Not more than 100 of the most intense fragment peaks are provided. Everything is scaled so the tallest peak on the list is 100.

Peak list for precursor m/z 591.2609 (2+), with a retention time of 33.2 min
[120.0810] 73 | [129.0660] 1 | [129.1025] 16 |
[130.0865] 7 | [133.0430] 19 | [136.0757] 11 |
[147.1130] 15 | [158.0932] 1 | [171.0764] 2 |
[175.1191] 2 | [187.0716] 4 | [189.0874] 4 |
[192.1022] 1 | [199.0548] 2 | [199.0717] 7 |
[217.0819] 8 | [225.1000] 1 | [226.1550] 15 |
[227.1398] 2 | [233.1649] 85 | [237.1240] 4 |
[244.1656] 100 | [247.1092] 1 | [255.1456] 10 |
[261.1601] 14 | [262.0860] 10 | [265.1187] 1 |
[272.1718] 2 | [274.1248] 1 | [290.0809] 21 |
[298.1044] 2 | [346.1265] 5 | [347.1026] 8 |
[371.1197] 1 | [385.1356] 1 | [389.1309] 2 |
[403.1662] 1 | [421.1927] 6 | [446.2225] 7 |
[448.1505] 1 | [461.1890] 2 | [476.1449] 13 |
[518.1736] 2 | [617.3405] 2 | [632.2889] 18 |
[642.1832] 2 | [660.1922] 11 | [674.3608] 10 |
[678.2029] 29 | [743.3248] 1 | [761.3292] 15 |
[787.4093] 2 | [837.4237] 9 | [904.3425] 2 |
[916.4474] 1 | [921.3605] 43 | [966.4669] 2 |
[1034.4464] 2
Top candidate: FIC[Carbamidomethyl]EGESDPK
P(correct): 99%
Chemical formula: C50H76N12O19S | Matched intensity: 81% | Bond coverage: 7 of 9 | Observed mass: 1180.507 Da
What each peak is:
244.1656 y2
233.1649 a2
120.0810 Imm-F
921.3605 y8
290.0809 C[Carbamidomethyl]E internal
133.0430 Imm-C(cam)
632.2889 y6
129.1025 y1-H2O
761.3292 y7
147.1130 y1
226.1550 y2-H2O
261.1601 b2
476.1449 C[Carbamidomethyl]EGE internal
262.0860 C[Carbamidomethyl]E-CO internal
217.0819 ES internal
347.1026 C[Carbamidomethyl]EG internal
446.2225 y4
130.0865 y1-NH3
199.0717 ES-H2O internal
421.1927 b3
189.0874 ES-CO internal
187.0716 EG internal
1034.4464 y9
389.1309 GESD internal
227.1398 y2-NH3
904.3425 y8-NH3
461.1890 y8 2+
274.1248 IC[Carbamidomethyl] internal
743.3248 y7-H2O
403.1662 IC[Carbamidomethyl]E internal

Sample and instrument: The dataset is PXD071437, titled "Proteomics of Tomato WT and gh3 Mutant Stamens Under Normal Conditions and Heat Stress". The sample was sourced from Solanum lycopersicum. Experimental condition: strain: Micro-Tom; material: stamens from 10 mm floral buds. Proteins were proteolysed with trypsin. The experiment used Q Exactive as its mass spectrometer.